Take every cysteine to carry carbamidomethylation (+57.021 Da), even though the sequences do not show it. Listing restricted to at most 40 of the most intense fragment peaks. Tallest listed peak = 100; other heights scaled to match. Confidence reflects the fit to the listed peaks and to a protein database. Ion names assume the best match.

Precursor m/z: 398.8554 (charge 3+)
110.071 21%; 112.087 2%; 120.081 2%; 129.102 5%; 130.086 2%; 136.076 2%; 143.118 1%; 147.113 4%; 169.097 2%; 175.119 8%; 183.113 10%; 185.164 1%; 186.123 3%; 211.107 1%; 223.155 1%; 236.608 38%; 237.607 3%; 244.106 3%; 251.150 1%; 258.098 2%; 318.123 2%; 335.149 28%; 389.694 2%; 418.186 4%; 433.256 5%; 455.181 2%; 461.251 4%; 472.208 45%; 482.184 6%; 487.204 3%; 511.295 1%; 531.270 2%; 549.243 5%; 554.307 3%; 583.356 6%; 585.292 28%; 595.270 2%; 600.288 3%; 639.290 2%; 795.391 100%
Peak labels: 335.149: y2, 110.071: imm H, 175.119: y1, 482.184: y3, 418.186: y3-CH4SO, 600.288: b5, 244.106: b4^2, 487.204: b4, 595.270: y4, 318.123: y2-NH3, 531.270: y4-CH4SO, 112.087: imm R-NH3
Proposed peptide: HHPDLIM[+15.9949]CR (confident)
Modifications: oxidation on M7
Molecular formula: C49H79N17O14S2
Calculated mass: 1193.5434 Da
Explained intensity: 23%
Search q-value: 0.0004
Measured neutral mass: 1193.544 Da

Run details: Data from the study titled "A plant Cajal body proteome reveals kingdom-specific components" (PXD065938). The sample comes from Nicotiana benthamiana. The sample: material: leaf nuclear fractions and isolated Cajal bodies; extract: fluorescence-activated sorted nuclei and particles, crosslink reversed; method: label-free, Orbitrap Exploris 480, top20 HCD; pooled peak list. The proteins had been digested by trypsin. These are deconvoluted peaks, so an ion of higher charge, the precursor included, can appear at its 1+ m/z.